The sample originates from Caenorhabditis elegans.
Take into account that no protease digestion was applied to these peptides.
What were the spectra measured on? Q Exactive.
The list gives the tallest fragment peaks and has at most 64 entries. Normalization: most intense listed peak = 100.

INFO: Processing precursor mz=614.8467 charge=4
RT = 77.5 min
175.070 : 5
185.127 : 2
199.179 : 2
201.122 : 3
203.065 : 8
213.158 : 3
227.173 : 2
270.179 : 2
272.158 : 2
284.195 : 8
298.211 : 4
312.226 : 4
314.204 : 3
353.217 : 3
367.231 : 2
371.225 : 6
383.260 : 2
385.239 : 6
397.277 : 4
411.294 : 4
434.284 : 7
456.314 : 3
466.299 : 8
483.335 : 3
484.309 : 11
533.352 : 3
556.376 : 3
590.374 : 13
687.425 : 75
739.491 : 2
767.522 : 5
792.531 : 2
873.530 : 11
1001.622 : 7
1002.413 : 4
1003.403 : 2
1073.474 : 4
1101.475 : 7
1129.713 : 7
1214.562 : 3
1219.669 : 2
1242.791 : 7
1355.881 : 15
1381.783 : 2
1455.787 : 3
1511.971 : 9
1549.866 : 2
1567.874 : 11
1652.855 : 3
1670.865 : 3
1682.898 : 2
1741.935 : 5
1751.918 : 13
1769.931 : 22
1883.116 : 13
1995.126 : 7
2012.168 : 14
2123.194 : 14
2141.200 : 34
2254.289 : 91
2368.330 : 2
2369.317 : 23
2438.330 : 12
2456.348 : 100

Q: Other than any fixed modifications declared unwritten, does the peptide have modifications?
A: Modified: yes (amidation on the C-terminus).

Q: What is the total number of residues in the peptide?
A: Residues: 22.

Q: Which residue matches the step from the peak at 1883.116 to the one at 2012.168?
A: The observed gap, 129.052, agrees with the residue mass of glutamate (E), 129.043.

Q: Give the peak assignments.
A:
mz,ion
175.070,a2
199.179,internal LL-CO
203.065,b2
213.158,internal VL
227.173,internal LL
270.179,internal GVL
353.217,internal VPGV
367.231,internal PGVL
383.260,internal GVLL
385.239,y7-NH3(2+)
434.284,y3
533.352,y4
590.374,y5
687.425,y6
873.530,y8
1001.622,y9
1002.413,b9
1101.475,b10
1129.713,y10
1214.562,b11
1242.791,y11
1355.881,y12
1511.971,y14
1652.855,b15-H2O
1670.865,b15
1741.935,a16
1751.918,b16-H2O
1769.931,b16
1883.116,y17
1995.126,y18-NH3
2012.168,y18
2123.194,y19-H2O
2141.200,y19
2254.289,y20
2369.317,y21
2456.348,precursor

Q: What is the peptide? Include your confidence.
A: SDLEEHYAGVLLKKSVPGVLRF-(amid)
Chance of being right: 0.99

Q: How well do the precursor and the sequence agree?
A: The theoretical value, m/z 614.8470, yields a relative error of -0.4 ppm.

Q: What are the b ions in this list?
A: b2, b9, b10, b11, b15 and b16.